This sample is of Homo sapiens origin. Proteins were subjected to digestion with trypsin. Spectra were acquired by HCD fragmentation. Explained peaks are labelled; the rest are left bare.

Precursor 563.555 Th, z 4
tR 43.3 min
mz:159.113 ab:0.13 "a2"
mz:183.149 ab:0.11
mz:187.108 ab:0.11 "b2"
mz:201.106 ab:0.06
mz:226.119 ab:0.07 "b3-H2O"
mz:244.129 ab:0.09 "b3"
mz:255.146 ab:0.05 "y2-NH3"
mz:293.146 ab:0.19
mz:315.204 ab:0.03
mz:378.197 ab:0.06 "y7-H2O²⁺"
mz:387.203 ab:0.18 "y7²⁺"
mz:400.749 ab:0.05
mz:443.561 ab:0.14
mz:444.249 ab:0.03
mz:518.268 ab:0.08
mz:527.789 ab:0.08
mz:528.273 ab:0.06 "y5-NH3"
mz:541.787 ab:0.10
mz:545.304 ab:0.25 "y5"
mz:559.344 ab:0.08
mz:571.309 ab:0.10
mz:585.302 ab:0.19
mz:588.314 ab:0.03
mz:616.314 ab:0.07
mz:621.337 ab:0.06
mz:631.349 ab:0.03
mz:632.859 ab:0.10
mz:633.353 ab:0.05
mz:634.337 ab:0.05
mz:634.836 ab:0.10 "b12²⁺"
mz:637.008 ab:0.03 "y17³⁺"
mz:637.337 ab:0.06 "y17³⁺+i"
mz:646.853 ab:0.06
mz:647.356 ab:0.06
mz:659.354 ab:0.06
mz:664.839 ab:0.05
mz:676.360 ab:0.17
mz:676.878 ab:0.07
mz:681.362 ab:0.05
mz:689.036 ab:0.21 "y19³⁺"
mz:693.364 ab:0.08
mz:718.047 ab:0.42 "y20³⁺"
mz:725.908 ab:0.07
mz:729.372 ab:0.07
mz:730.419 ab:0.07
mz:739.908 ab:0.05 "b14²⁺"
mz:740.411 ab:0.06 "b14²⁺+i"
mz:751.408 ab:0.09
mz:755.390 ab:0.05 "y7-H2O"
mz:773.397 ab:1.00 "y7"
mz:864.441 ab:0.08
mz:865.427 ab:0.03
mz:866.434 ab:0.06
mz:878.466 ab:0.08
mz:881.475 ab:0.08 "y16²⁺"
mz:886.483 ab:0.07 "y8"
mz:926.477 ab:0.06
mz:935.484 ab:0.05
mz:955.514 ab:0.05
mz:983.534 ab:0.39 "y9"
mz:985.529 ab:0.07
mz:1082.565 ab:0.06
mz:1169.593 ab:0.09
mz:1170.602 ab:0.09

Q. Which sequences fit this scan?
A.
#1 VSGVFPRPHGPHPLPMTATPR, 99%

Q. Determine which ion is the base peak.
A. m/z 773.397 is y7: the last 7 residues (PMTATPR), charge 1+.

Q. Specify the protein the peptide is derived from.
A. Zinc finger and BTB domain-containing protein 9 (ZBTB9, Q96C00), residues 240 to 260.

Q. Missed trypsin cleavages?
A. It has none.